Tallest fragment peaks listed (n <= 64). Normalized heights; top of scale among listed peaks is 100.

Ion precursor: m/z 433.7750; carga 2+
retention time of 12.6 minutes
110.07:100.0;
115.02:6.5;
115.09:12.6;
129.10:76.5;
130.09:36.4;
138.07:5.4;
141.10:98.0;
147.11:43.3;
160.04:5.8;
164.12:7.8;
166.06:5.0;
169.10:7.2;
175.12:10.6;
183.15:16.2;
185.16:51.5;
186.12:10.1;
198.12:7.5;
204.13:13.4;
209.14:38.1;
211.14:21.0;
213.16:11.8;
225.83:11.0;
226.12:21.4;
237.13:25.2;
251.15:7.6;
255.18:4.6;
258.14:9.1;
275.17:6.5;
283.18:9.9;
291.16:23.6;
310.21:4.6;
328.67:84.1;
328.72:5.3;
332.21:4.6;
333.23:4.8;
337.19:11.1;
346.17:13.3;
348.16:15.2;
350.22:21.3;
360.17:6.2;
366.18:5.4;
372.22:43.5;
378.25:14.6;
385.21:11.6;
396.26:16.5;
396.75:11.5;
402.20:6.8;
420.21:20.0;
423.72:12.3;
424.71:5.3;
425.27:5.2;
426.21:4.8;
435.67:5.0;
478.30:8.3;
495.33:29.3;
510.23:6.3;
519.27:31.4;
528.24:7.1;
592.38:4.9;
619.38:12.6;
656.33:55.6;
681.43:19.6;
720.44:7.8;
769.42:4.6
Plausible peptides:
#1 K[Carbamidomethyl]PIVPQK	moderate
#2 [Carbamidomethyl]-KPIVPQK	very weak
The fragments leave the site open.
From protein: Protein polybromo-1 (PBRM1, Q86U86); Position in protein: 1293-1299; Precursor neutral mass: 865.535 Da
Ions assigned for the first candidate: y1-H2O = 129.10, y1-NH3 = 130.09, y1 = 147.11, a2 = 255.18, y2-NH3 = 258.14, y2 = 275.17, b2 = 283.18, PIV internal = 310.21, y3 = 372.22, b3-H2O = 378.25, b3 = 396.26, b4-NH3 = 478.30, b4 = 495.33, b5 = 592.38, y6 = 681.43, b6 = 720.44

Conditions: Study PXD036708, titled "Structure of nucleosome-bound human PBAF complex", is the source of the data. This one is from Homo sapiens. Sample conditions: strain: Expi293F; material: purified recombinant PBAF complex bound to acetylated nucleosome; treatment: DSS cross-linking with ADP-BeF3. For digestion, trypsin was used. Run on Q Exactive, fragmented with HCD.